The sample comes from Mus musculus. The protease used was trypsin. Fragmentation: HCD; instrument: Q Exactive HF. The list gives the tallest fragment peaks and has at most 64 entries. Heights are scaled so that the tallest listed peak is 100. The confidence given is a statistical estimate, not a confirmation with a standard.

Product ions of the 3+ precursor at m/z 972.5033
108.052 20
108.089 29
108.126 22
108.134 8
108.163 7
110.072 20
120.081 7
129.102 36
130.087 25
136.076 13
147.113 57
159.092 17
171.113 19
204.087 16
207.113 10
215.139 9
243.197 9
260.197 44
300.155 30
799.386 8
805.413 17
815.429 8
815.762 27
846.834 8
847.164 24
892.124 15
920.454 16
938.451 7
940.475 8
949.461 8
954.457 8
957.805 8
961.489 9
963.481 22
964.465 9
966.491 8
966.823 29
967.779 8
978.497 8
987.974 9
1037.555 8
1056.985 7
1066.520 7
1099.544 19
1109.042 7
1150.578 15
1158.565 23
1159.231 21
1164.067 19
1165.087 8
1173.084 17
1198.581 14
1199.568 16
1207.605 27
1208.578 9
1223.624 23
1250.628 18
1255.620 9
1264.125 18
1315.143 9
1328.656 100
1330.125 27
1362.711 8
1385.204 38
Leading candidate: LENDQIENLRQRFGGGQLEESLELK
Assignment confidence: probable, 90%
PTMs: none | Elemental formula: C124H203N37O44 | Calculated mass: 2914.4785 Da | Intensity explained: 43% | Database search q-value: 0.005 | From protein: Methionine--tRNA ligase, cytoplasmic (Mars1, E9QB02) | Taxon: Mus musculus | Observed mass: 2914.488 Da | Order taken from the database: L1-E7, N8-Q17, L18-E19
Ions assigned:
147.113,y1
260.197,y2
1037.555,y18 2+
978.497,b17 2+
1099.544,b19 2+
1164.067,b20 2+
1207.605,b21 2+
1264.125,b22 2+
1328.656,b23 2+
1385.204,b24 2+
129.102,y1-H2O
130.087,y1-NH3
1208.578,b10-NH3
1198.581,b21-H2O 2+
1255.620,b22-NH3 2+
215.139,a2
966.491,prec-H2O 3+
966.823,prec-NH3 3+
120.081,F immonium